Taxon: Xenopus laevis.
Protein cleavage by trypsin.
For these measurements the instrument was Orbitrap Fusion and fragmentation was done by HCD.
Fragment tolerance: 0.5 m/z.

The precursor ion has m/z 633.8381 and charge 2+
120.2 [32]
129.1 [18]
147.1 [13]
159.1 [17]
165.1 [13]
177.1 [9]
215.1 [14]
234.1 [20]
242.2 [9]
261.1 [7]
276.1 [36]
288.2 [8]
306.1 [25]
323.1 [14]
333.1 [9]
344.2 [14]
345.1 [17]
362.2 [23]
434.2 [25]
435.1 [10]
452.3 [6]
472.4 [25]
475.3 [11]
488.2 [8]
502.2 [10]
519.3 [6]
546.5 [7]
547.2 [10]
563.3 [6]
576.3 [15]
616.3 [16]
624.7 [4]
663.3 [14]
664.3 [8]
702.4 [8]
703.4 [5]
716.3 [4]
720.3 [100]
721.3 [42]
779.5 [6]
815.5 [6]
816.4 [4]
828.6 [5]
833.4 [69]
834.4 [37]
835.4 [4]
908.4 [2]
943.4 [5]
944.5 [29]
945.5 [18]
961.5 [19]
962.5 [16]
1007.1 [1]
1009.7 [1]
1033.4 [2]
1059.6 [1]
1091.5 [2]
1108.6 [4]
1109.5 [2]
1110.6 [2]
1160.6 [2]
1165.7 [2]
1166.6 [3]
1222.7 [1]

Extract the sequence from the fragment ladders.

Charge 2+ and m/z 633.8381 put the neutral mass of the precursor at 1265.662 Da.

y ions read from the C-terminal end; the starting point is water plus a proton (19.018):
y1 147.1: +128.1 = K/Q
y2 234.1: +87.0 = S
y3 362.2: +128.1 = K/Q
y4 475.3: +113.1 = L/I
y5 576.3: +101.0 = T
y6 663.3: +87.0 = S
y7 720.3: +57.0 = G
y8 833.4: +113.1 = L/I
y9 961.5: +128.1 = K/Q
y10 1108.6: +147.1 = F
y11 1165.7: +57.1 = G
Taking the last y ion from MH+ leaves 101.0 = T

The b-ion series, read from the N-terminus, with a start of 1.007 (one proton):
b2 159.1: +158.1 = a gap that fits A + S, or G + T (order open)
b3 306.1: +147.0 = F
b4 434.2: +128.1 = K/Q
b5 547.2: +113.0 = L/I

The matched peptide reads TGFQLGSTIQSK and has a calculated mass of 1265.662 Da. Note that the steps do not separate L from I or K from Q.

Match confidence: 99%
Ion assignments: 147.1 y1; 234.1 y2; 362.2 y3; 475.3 y4; 576.3 y5; 663.3 y6; 720.3 y7; 833.4 y8; 961.5 y9; 1108.6 y10; 1165.7 y11; 159.1 b2; 306.1 b3; 434.2 b4; 547.2 b5; 129.1 y1-H2O; 344.2 y3-H2O; 345.1 y3-NH3; 323.1 y6-H2O++; 702.4 y7-H2O; 815.5 y8-H2O; 943.4 y9-H2O; 944.5 y9-NH3; 472.4 y9-H2O++; 1091.5 y10-NH3; 288.2 b3-H2O; 519.3 a5; 120.2 imm(F); 435.1 b4 M+1; 664.3 y6 M+1; 721.3 y7 M+1; 834.4 y8 M+1; 945.5 y9-NH3 M+1; 1109.5 y10 M+1